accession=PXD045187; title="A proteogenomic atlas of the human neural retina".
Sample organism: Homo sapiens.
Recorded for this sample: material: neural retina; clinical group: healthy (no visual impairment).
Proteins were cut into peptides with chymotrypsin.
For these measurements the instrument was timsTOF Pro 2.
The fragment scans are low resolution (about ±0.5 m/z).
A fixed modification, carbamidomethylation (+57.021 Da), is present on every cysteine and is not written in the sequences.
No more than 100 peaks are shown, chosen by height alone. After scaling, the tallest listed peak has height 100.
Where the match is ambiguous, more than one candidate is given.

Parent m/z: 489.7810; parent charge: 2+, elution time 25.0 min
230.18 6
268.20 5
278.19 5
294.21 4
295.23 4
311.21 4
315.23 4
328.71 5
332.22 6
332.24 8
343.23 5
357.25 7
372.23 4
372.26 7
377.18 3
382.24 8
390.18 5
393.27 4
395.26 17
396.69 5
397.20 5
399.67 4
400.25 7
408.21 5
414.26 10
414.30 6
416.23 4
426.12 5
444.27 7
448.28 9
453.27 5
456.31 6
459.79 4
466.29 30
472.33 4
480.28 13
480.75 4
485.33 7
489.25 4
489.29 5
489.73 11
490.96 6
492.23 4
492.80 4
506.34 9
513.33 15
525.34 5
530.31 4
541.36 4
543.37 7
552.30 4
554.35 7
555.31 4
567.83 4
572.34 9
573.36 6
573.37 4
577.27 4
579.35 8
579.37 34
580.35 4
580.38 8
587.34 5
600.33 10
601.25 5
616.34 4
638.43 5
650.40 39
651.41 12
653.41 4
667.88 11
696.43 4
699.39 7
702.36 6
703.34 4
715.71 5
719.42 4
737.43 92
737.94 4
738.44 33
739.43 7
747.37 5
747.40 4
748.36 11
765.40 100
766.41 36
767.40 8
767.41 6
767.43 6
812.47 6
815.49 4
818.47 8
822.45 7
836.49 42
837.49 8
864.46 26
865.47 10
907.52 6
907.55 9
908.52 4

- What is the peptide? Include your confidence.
  AAVSAIATKF - 99%

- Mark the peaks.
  {"737.43": "y7", "836.49": "y8", "650.40": "y6", "579.37": "y5", "466.29": "y4", "395.26": "y3", "513.33": "b6", "651.41": "y6 M+1", "448.28": "y4-H2O", "907.55": "y9", "818.47": "y8-H2O", "837.49": "y8 M+1", "382.24": "b5-H2O", "400.25": "b5", "294.21": "y2", "580.35": "y5 M+1", "908.52": "y9 M+1", "719.42": "y7-H2O", "311.21": "b4-H2O"}

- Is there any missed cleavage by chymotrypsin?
  None were missed.